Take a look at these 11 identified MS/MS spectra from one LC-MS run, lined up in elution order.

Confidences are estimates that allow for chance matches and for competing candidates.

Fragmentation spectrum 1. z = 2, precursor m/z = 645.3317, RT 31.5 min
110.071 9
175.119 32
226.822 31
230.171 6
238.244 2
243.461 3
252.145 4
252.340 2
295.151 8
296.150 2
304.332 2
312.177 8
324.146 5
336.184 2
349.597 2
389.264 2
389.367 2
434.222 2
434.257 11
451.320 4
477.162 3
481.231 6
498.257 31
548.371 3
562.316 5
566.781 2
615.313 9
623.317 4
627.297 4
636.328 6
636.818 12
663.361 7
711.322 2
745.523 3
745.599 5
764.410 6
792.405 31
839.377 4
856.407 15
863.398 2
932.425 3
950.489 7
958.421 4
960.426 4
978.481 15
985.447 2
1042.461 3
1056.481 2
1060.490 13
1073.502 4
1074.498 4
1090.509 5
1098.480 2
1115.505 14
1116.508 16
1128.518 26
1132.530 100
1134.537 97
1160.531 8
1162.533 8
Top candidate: [+304.2071]-EQTEWHR
Certainty: 0.99
Peaks accounted for:
m/z 110.071: imm H
m/z 175.119: y1
m/z 295.151: y2-NH3
m/z 312.177: y2
m/z 434.257: b1
m/z 481.231: y3-NH3
m/z 498.257: y3
m/z 562.316: b2
m/z 627.297: y4
m/z 636.328: prec-H2O++
m/z 636.818: prec-NH3++
m/z 663.361: b3
m/z 711.322: y5-NH3
m/z 764.410: a4
m/z 792.405: b4
m/z 839.377: y6-NH3
m/z 856.407: y6
m/z 950.489: a5
m/z 978.481: b5

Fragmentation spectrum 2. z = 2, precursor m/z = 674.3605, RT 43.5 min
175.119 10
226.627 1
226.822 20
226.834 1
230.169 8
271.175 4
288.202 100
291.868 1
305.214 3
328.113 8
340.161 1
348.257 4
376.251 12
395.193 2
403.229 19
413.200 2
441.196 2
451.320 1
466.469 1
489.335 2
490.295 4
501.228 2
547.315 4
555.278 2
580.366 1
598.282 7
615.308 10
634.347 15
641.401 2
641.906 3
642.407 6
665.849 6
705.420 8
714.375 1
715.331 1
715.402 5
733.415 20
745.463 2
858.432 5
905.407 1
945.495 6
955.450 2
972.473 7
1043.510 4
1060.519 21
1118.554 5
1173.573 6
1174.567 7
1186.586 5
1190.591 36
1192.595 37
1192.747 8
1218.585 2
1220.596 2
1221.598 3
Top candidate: [+304.2071]-ANGSVPDDLR
Certainty: 0.99
Peaks accounted for:
m/z 175.119: y1
m/z 271.175: y2-NH3
m/z 288.202: y2
m/z 305.214: tag ion
m/z 328.113: int(PDD)
m/z 348.257: a1
m/z 376.251: b1
m/z 403.229: y3
m/z 441.196: int(PDDL)
m/z 490.295: b2
m/z 501.228: y4-NH3
m/z 547.315: b3
m/z 598.282: y5-NH3
m/z 615.308: y5
m/z 634.347: b4
m/z 665.849: prec-NH3++
m/z 705.420: a5
m/z 714.375: y6
m/z 715.402: b5-H2O
m/z 733.415: b5
m/z 858.432: y8
m/z 945.495: b7
m/z 955.450: y9-NH3
m/z 972.473: y9
m/z 1060.519: b8

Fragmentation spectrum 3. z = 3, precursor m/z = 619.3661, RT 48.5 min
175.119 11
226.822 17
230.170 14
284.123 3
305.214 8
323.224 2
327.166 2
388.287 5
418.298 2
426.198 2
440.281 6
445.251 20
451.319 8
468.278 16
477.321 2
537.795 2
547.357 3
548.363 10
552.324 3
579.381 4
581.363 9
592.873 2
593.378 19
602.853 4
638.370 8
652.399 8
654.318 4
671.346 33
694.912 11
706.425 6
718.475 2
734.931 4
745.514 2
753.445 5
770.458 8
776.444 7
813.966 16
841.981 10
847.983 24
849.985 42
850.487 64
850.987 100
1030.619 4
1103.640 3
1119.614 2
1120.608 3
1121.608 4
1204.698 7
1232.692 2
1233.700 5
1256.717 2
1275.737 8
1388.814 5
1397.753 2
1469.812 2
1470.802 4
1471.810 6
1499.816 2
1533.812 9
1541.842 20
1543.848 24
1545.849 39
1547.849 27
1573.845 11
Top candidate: [+304.2071]-YLATK[+304.2071]PEGAAAR
Certainty: 0.99
Peaks accounted for:
m/z 175.119: y1
m/z 284.123: int(PEG)
m/z 305.214: tag ion
m/z 426.198: int(PEGAA)
m/z 440.281: a1
m/z 445.251: y5
m/z 468.278: b1
m/z 552.324: y8++
m/z 581.363: b2
m/z 593.378: b5++
m/z 602.853: y9++
m/z 638.370: y10++
m/z 652.399: b3
m/z 654.318: y7-NH3
m/z 671.346: y7
m/z 694.912: y11++
m/z 706.425: b7++
m/z 718.475: int(LATK[+304.2071])
m/z 734.931: b8++
m/z 753.445: b4
m/z 770.458: b9++
m/z 1103.640: y8
m/z 1204.698: y9
m/z 1275.737: y10
m/z 1388.814: y11

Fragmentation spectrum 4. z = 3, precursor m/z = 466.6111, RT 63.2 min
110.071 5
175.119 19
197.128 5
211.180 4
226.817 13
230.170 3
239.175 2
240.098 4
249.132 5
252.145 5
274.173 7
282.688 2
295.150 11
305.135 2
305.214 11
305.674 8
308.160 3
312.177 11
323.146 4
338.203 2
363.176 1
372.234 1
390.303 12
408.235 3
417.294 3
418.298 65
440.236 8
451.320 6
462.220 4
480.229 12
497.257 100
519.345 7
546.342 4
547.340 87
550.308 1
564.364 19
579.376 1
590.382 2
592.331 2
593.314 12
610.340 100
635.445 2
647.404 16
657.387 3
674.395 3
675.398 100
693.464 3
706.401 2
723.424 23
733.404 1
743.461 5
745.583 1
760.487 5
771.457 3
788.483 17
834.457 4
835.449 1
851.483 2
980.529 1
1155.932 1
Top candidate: [+304.2071]-LEQILGQHR
Certainty: 0.99
Peaks accounted for:
m/z 110.071: imm H
m/z 175.119: y1
m/z 249.132: y4++
m/z 295.150: y2-NH3
m/z 305.214: tag ion
m/z 305.674: y5++
m/z 312.177: y2
m/z 323.146: int(GQH)
m/z 390.303: a1
m/z 418.298: b1
m/z 440.236: y3
m/z 480.229: y4-NH3
m/z 497.257: y4
m/z 519.345: a2
m/z 547.340: b2
m/z 593.314: y5-NH3
m/z 610.340: y5
m/z 647.404: a3
m/z 657.387: b3-H2O
m/z 675.398: b3
m/z 706.401: y6-NH3
m/z 723.424: y6
m/z 760.487: a4
m/z 771.457: b4-NH3
m/z 788.483: b4
m/z 834.457: y7-NH3
m/z 851.483: y7
m/z 980.529: y8

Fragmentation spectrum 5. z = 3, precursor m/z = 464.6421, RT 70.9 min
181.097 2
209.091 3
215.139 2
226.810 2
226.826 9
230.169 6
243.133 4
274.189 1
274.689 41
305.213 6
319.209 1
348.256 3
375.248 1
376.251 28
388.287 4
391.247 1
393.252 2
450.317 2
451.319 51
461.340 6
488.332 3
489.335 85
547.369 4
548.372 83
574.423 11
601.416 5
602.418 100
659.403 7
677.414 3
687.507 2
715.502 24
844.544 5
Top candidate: [+304.2071]-ALILEPK[+304.2071]
Certainty: 0.99
Peaks accounted for:
m/z 215.139: int(LE-CO)
m/z 243.133: int(LE)
m/z 274.689: y2++
m/z 305.213: tag ion
m/z 348.256: a1
m/z 376.251: b1
m/z 451.319: y1
m/z 461.340: a2
m/z 489.335: b2
m/z 548.372: y2
m/z 574.423: a3
m/z 602.418: b3
m/z 659.403: y3-H2O
m/z 677.414: y3
m/z 687.507: a4
m/z 715.502: b4
m/z 844.544: b5

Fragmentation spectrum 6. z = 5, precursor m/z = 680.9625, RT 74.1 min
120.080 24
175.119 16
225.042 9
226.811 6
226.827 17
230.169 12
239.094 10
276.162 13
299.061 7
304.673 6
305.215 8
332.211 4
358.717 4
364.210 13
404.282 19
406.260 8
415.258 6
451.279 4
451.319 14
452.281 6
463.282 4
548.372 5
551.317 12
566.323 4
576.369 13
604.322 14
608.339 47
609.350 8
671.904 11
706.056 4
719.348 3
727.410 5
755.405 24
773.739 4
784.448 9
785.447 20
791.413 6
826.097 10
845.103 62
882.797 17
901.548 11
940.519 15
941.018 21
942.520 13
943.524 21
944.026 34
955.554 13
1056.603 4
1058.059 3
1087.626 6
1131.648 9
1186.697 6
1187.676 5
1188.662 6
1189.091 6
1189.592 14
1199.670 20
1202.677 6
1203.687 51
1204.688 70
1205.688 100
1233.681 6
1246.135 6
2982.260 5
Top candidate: [+304.2071]-VM[+15.9949]GFIGGTSDRPAPISDK[+304.2071]EVDAIMNR
Certainty: 0.90
Peaks accounted for:
m/z 120.080: imm F
m/z 175.119: y1
m/z 305.215: tag ion
m/z 404.282: b1
m/z 551.317: b2
m/z 604.322: y5
m/z 608.339: b3
m/z 706.056: y16+++
m/z 719.348: y6
m/z 727.410: a4
m/z 755.405: b4
m/z 791.413: y11++
m/z 826.097: y20+++
m/z 845.103: y21+++
m/z 882.797: y22+++

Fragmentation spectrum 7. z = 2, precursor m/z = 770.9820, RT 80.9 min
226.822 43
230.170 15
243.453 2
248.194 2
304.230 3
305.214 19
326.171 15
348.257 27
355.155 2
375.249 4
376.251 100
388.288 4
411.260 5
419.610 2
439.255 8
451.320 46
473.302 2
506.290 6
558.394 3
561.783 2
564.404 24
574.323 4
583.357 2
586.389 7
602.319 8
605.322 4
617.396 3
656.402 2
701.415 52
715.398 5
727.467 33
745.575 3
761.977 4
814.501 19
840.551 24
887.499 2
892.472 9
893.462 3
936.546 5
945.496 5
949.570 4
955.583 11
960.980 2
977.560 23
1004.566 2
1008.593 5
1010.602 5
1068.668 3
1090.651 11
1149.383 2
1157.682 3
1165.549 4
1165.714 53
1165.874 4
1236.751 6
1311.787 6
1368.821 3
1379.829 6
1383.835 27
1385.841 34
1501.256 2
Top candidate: [+304.2071]-APLDIYLK[+304.2071]
Certainty: 0.99
Peaks accounted for:
m/z 305.214: tag ion
m/z 326.171: int(PLD)
m/z 348.257: a1
m/z 376.251: b1
m/z 439.255: int(PLDI)
m/z 451.320: y1
m/z 473.302: b2
m/z 558.394: a3
m/z 564.404: y2
m/z 583.357: y7++
m/z 586.389: b3
m/z 602.319: int(PLDIY)
m/z 701.415: b4
m/z 715.398: int(PLDIYL)
m/z 727.467: y3
m/z 761.977: prec-H2O++
m/z 814.501: b5
m/z 840.551: y4
m/z 949.570: a6
m/z 955.583: y5
m/z 977.560: b6
m/z 1068.668: y6
m/z 1090.651: b7
m/z 1165.714: y7

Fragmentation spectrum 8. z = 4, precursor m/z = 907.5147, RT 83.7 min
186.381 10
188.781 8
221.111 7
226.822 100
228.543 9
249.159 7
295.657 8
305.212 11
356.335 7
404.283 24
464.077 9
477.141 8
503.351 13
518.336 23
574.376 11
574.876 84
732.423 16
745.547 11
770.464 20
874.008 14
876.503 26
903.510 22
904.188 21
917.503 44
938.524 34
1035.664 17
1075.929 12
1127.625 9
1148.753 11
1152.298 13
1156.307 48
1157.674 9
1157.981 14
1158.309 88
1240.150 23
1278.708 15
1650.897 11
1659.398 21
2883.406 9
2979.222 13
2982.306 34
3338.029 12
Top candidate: [+304.2071]-VVNDNAPQTAK[+304.2071]EPDYLDIPAFLRK[+304.2071]
Certainty: 0.90
Peaks accounted for:
m/z 305.212: tag ion
m/z 404.283: b1
m/z 503.351: b2
m/z 518.336: y6++
m/z 574.876: y7++
m/z 732.423: b4
m/z 770.464: y10++
m/z 874.008: b11++
m/z 876.503: y12++
m/z 904.188: y18+++
m/z 917.503: b6
m/z 938.524: b12++
m/z 1035.664: y6
m/z 1148.753: y7
m/z 1240.150: b17++

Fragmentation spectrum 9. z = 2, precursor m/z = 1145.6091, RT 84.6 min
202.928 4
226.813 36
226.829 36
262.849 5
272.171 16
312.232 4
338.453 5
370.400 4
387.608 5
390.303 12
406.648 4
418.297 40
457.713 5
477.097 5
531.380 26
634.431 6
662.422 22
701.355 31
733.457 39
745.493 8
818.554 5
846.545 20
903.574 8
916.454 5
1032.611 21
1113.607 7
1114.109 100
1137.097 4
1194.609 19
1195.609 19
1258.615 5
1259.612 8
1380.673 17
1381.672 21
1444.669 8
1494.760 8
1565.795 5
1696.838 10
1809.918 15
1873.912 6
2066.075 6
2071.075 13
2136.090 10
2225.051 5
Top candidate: [+304.2071]-LLMAIGEPVM[+15.9949]VDTAQEPR
Certainty: 0.99
Peaks accounted for:
m/z 272.171: y2
m/z 390.303: a1
m/z 418.297: b1
m/z 531.380: b2
m/z 634.431: a3
m/z 662.422: b3
m/z 701.355: y6
m/z 733.457: b4
m/z 846.545: b5
m/z 903.574: b6
m/z 1032.611: b7
m/z 1113.607: prec-CH4SO++
m/z 1137.097: prec-NH3++
m/z 1194.609: y11-CH4SO
m/z 1195.609: y11-CH4SO 13C
m/z 1258.615: y11
m/z 1380.673: y13-CH4SO
m/z 1381.672: y13-CH4SO 13C
m/z 1444.669: y13

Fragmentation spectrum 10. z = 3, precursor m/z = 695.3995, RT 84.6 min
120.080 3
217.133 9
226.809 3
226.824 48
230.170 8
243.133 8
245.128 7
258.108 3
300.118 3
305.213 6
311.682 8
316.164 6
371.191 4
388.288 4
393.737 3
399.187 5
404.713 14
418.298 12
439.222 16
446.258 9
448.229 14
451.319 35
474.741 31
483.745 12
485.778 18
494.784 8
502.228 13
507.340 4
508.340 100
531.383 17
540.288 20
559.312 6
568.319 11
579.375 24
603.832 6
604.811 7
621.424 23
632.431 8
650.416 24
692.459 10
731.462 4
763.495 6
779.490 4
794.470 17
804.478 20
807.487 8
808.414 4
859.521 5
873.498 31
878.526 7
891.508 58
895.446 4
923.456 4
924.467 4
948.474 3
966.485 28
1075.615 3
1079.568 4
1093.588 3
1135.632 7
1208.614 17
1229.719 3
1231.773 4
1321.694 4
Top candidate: [+304.2071]-M[+15.9949]LGADSALEIIAAGK[+304.2071]
Certainty: 0.99
Peaks accounted for:
m/z 305.213: tag ion
m/z 451.319: y1
m/z 508.340: y2
m/z 579.375: y3
m/z 650.416: y4
m/z 763.495: y5
m/z 808.414: b5
m/z 895.446: b6
m/z 948.474: b7-H2O
m/z 966.485: b7
m/z 1079.568: b8
m/z 1208.614: b9
m/z 1321.694: b10

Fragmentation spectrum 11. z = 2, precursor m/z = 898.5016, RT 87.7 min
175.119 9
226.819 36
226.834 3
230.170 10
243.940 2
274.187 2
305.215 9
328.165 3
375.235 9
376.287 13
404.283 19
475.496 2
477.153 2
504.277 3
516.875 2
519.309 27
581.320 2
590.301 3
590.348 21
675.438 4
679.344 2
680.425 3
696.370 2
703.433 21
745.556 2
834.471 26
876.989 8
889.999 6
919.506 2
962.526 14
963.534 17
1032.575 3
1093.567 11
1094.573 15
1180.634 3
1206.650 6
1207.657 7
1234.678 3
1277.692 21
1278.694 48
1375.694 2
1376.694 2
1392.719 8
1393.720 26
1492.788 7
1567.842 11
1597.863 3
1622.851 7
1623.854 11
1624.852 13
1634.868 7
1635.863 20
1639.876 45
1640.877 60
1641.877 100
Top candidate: [+304.2071]-VDAIMPTFIETVR
Certainty: 0.99
Peaks accounted for:
m/z 175.119: y1
m/z 274.187: y2
m/z 305.215: tag ion
m/z 375.235: y3
m/z 376.287: a1
m/z 404.283: b1
m/z 504.277: y4
m/z 519.309: b2
m/z 590.348: b3
m/z 675.438: a4
m/z 703.433: b4
m/z 834.471: b5
m/z 962.526: y8
m/z 1032.575: b7
m/z 1093.567: y9
m/z 1094.573: y9 13C
m/z 1206.650: y10
m/z 1207.657: y10 13C
m/z 1277.692: y11
m/z 1375.694: y12-NH3
m/z 1376.694: y12-NH3 13C
m/z 1392.719: y12

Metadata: Protease: trypsin. Acquisition was done on Orbitrap Fusion Lumos.